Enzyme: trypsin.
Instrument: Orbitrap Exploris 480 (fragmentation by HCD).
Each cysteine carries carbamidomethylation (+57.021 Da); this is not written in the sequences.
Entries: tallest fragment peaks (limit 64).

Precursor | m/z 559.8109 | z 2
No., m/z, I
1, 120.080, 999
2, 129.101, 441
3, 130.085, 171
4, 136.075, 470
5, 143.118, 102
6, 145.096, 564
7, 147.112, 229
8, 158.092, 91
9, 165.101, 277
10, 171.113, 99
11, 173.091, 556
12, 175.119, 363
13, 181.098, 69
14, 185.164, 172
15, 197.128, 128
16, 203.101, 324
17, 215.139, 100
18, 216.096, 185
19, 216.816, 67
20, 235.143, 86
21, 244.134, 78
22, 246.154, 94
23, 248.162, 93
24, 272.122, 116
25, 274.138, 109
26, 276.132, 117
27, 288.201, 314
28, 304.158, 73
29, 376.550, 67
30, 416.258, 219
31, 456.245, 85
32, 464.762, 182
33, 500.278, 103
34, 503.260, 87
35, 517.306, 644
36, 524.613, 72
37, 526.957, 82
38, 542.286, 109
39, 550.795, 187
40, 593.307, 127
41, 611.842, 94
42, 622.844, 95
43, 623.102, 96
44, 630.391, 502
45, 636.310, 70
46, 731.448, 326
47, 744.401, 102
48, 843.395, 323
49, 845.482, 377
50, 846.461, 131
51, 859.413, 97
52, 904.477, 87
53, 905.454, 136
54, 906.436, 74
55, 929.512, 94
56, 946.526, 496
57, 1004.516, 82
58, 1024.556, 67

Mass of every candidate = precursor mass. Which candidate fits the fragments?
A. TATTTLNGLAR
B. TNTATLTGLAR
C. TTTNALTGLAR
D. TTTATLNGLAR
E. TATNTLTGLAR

E, that is, TATNTLTGLAR.

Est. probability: 99%
Marked peaks: 143.118 -> internal GL-CO; 145.096 -> a2; 158.092 -> y1-NH3; 171.113 -> internal GL; 173.091 -> b2; 175.119 -> y1; 197.128 -> internal TL-H2O; 215.139 -> internal TL; 216.096 -> internal TN; 246.154 -> y2; 274.138 -> b3; 416.258 -> y4; 464.762 -> y9-H2O++; 500.278 -> y5-NH3; 517.306 -> y5; 630.391 -> y6; 731.448 -> y7; 845.482 -> y8; 929.512 -> y9-NH3; 946.526 -> y9